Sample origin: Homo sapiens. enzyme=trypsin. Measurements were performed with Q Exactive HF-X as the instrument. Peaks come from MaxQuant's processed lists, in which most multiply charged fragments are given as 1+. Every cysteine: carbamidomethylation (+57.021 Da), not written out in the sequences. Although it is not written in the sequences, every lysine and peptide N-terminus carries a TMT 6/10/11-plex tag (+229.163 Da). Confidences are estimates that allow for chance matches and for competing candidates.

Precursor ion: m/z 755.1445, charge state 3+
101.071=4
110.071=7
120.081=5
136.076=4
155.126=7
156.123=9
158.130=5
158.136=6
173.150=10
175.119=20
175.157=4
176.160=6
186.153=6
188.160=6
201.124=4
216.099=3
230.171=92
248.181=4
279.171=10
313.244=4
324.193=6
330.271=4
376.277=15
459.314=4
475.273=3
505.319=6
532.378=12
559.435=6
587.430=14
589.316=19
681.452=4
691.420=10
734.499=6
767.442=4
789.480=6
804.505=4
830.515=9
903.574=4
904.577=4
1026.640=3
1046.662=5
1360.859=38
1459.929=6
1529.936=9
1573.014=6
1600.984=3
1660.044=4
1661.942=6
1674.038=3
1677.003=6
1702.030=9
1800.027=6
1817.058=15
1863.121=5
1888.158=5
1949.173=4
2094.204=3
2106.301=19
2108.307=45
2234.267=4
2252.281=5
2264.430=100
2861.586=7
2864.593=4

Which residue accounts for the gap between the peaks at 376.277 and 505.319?
The two peaks differ by 129.042; this matches glutamate (E), residue mass 129.043.

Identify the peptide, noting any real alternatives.
* KFPKGDVISVEK, 0.99

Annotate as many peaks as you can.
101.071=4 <?>
110.071=7 <?>
120.081=5 <immonium F>
136.076=4 <?>
155.126=7 <?>
156.123=9 <?>
158.130=5 <?>
158.136=6 <?>
173.150=10 <?>
175.119=20 <?>
175.157=4 <?>
176.160=6 <?>
186.153=6 <?>
188.160=6 <?>
201.124=4 <?>
216.099=3 <?>
230.171=92 <intact tag>
248.181=4 <?>
279.171=10 <?>
313.244=4 <?>
324.193=6 <?>
330.271=4 <?>
376.277=15 <y1>
459.314=4 <?>
475.273=3 <?>
505.319=6 <y2>
532.378=12 <?>
559.435=6 <a1>
587.430=14 <b1>
589.316=19 <?>
681.452=4 <?>
691.420=10 <y4>
734.499=6 <b2>
767.442=4 <?>
789.480=6 <?>
804.505=4 <y5>
830.515=9 <?>
903.574=4 <y6>
904.577=4 <y6 M+1>
1026.640=3 <?>
1046.662=5 <?>
1360.859=38 <b6>
1459.929=6 <b7>
1529.936=9 <y10>
1573.014=6 <b8>
1600.984=3 <?>
1660.044=4 <b9>
1661.942=6 <?>
1674.038=3 <?>
1677.003=6 <y11>
1702.030=9 <?>
1800.027=6 <?>
1817.058=15 <?>
1863.121=5 <?>
1888.158=5 <b11>
1949.173=4 <?>
2094.204=3 <?>
2106.301=19 <?>
2108.307=45 <?>
2234.267=4 <?>
2252.281=5 <?>
2264.430=100 <?>
2861.586=7 <?>
2864.593=4 <?>

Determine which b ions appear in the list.
b1, b2, b6, b7, b8, b9 and b11.

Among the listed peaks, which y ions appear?
y1, y2, y4, y5, y6, y10 and y11.